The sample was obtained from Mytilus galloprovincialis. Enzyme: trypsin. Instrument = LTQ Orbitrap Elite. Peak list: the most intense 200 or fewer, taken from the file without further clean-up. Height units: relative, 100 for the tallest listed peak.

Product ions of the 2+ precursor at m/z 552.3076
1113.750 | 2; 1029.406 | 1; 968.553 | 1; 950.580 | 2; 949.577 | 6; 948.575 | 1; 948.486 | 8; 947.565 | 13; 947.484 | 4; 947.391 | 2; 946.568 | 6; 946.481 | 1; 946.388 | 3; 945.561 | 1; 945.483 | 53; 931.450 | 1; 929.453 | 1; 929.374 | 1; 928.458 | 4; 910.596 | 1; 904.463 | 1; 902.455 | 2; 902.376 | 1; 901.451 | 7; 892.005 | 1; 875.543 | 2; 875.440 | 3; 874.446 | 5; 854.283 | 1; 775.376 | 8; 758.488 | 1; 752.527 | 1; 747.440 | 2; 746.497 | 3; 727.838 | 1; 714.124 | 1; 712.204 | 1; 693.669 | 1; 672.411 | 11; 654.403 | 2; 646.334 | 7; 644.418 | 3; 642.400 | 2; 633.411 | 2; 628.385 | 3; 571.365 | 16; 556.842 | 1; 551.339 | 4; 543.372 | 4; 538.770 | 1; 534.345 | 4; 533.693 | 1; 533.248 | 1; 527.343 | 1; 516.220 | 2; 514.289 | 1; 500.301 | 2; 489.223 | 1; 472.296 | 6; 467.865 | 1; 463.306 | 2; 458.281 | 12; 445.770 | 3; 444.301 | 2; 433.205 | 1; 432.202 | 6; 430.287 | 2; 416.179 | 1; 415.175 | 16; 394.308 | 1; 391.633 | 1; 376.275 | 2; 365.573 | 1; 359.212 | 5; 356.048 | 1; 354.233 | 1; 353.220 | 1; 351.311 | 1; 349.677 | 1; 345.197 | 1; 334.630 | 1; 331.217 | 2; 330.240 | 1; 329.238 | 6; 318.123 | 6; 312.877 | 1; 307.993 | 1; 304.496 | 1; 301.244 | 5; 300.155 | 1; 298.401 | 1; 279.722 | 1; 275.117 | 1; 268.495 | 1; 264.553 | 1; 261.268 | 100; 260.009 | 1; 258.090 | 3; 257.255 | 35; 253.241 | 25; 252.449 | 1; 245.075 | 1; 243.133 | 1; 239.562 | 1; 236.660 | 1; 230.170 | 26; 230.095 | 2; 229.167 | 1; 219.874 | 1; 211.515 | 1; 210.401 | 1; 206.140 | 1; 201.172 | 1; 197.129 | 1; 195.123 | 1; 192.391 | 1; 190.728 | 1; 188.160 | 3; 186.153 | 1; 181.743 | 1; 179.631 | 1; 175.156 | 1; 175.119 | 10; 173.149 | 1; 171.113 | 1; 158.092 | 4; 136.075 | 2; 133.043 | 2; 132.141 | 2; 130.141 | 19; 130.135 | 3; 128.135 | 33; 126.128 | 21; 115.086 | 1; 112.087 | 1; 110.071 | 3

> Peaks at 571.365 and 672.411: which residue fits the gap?
Gap: 101.046 | Match: threonine (T) | Residue mass: 101.048

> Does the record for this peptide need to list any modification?
Yes. The peptide carries the following: a TMT 6/10/11-plex tag on the N-terminus and carbamidomethylation on C6.

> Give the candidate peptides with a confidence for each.
  [TMT6plex]-VELTPC[Carbamidomethyl]R, probability 95%

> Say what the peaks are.
reporter 128.135
cleaved tag 230.170
reporter 126.128
reporter 130.141
y(3)-NH3 415.175
b(3) 571.365
b(2) 458.281
b(4) 672.411
y(1) 175.119
y(6) 775.376
y(5) 646.334
y(3) 432.202
y(2)-NH3 318.123
b(1) 329.238
a(1) 301.244
y(1)-NH3 158.092
a(3) 543.372
a(4) 644.418
reporter 130.135
a(2) 430.287
b(4)-H2O 654.403
Imm-C(cam) 133.043
y(4)-NH3 516.220
y(4) 533.248
Imm-R-NH3 112.087
y(3) isotope 433.205
b(1) isotope 330.240
y(3)-NH3 isotope 416.179

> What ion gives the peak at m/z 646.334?
m/z: 646.334 | Ion: y(5) | Description: the last 5 residues (LTPCR), charge 1+

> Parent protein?
Uncharacterized protein (MGAL_10B064201, A0A8B6GK39), residues 127 to 133; it is shared, with other genes numbering 2.